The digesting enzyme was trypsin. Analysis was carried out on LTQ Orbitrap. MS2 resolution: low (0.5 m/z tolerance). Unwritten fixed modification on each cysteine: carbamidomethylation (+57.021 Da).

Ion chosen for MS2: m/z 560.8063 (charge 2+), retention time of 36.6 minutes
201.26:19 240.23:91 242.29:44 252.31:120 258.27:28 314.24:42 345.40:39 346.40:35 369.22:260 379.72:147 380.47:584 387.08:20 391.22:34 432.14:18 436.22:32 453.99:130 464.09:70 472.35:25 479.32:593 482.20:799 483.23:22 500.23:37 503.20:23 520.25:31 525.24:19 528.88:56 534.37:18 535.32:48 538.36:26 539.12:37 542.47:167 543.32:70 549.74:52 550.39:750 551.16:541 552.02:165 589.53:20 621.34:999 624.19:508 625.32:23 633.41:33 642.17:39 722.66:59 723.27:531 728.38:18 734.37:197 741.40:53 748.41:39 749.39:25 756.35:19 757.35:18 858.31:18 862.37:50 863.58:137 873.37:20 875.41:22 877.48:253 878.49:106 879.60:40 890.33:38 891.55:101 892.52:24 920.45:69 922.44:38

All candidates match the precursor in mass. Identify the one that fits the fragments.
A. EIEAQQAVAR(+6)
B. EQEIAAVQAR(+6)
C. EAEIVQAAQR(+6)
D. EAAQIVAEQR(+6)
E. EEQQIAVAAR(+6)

Answer B: EQEIAAVQAR(+6).

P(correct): 99%
Labelled peaks: 252.31 y2, 380.47 y3, 479.32 y4, 550.39 y5, 621.34 y6, 734.37 y7, 863.58 y8, 258.27 b2, 387.08 b3, 500.23 b4, 741.40 b7, 240.23 b2-H2O, 369.22 b3-H2O, 482.20 b4-H2O, 624.19 b6-H2O, 723.27 b7-H2O, 922.44 b9-H2O, 472.35 a4